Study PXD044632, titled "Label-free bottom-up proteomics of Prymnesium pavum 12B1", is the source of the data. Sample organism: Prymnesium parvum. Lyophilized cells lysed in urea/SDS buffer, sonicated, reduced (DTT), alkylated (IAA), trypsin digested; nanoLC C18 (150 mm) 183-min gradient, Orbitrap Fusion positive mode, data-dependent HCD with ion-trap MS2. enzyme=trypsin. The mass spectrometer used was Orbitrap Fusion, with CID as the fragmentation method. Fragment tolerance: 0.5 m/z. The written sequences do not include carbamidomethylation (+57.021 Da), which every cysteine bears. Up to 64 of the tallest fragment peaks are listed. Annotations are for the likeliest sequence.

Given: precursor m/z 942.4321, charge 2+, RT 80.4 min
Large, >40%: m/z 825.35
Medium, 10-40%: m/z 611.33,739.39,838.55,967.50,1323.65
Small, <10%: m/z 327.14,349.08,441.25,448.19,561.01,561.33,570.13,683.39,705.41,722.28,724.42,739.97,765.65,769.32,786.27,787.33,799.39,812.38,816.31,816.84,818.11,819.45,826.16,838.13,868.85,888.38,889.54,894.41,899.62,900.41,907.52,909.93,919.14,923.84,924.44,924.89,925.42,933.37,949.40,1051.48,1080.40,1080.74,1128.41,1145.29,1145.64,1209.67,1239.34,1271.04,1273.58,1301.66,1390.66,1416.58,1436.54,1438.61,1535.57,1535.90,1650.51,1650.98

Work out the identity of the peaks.
349.08: y3
448.19: y4
611.33: y5
739.39: y6
838.55: y7
967.50: y8
1080.40: y9
1209.67: y10
1323.65: y11
1438.61: y12
825.35: y14^2+
561.33: b5
1145.64: b10
1273.58: b11
1436.54: b12
722.28: y6-NH3
949.40: y8-H2O
786.27: b7-H2O
787.33: b7-NH3
900.41: b8-NH3
1128.41: b10-NH3
933.37: p-H2O^2+

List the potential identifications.
FSPNDNELEVQYVDSK - 0.99

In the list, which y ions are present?
y3, y4, y5, y6, y7, y8, y9, y10, y11, y12 and y14.

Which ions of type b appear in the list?
b5, b10, b11 and b12.

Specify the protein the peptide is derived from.
Uncharacterized protein (AB1Y20_008974, A0AB34K2I1), residues 196 to 211.

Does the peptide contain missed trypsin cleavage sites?
Zero.